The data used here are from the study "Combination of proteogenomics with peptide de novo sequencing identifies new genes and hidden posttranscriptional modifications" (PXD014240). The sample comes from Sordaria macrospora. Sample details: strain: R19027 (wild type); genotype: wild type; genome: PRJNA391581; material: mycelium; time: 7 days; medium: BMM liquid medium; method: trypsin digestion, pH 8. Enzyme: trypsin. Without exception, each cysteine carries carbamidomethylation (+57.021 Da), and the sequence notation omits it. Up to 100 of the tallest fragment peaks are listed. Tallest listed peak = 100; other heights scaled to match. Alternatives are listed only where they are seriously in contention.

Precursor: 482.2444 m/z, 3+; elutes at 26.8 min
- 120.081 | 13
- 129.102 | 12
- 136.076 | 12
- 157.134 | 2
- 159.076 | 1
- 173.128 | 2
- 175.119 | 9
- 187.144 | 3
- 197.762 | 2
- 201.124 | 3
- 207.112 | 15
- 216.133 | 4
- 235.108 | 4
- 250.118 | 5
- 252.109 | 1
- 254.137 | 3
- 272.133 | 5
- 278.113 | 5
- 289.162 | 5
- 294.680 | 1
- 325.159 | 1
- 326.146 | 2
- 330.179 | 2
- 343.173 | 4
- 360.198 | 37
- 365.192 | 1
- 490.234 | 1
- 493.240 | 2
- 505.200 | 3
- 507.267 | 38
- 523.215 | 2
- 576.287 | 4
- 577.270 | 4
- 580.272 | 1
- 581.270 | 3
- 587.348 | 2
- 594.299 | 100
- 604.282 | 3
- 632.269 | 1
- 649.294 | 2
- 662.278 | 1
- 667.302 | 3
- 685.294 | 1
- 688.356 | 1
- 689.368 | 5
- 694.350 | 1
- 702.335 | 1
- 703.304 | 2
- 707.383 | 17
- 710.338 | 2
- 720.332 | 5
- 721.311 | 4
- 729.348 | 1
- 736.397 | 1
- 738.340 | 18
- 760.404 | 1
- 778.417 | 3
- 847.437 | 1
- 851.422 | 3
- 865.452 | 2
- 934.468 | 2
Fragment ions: [(120.081, "immonium F"), (136.076, "immonium Y"), (159.076, "internal-SA"), (173.128, "internal-LS-CO"), (175.119, "y1"), (201.124, "internal-LS"), (207.112, "internal-SF-CO"), (216.133, "b2"), (235.108, "internal-SF"), (250.118, "internal-NY-CO"), (254.137, "y4^2+"), (272.133, "y2-NH3"), (278.113, "internal-NY"), (289.162, "y2"), (330.179, "b3"), (343.173, "y3-NH3"), (360.198, "y3"), (493.240, "b4"), (507.267, "y4"), (576.287, "y5-H2O"), (577.270, "y5-NH3"), (580.272, "b5"), (594.299, "y5"), (649.294, "b6-H2O"), (667.302, "b6"), (689.368, "y6-H2O"), (707.383, "y6"), (720.332, "b7-H2O"), (721.311, "b7-NH3"), (738.340, "b7"), (760.404, "y7-H2O"), (778.417, "y7"), (847.437, "y8-H2O"), (851.422, "b8"), (865.452, "y8"), (934.468, "y9-H2O")]
ID: SKNYSSALSFANR, strong, 95%
Molecular formula: C62H97N19O21
Calculated monoisotopic mass: 1443.7106 Da
Precursor mass error: +0.5 ppm
Share of listed intensity explained: 86%
Bonds covered: 11 of 12
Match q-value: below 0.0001
From protein: Coatomer subunit alpha (SMACR_03535, A0A8S8ZZB5)
Position in protein: 1118-1130
Measured neutral mass: 1443.711 Da
Another precursor seems to contribute: NHLTDLAETVKDPSQKK (4+, m/z 481.76): b2 252.109, b3 365.192, b5 581.270, y5 587.348, b6 694.350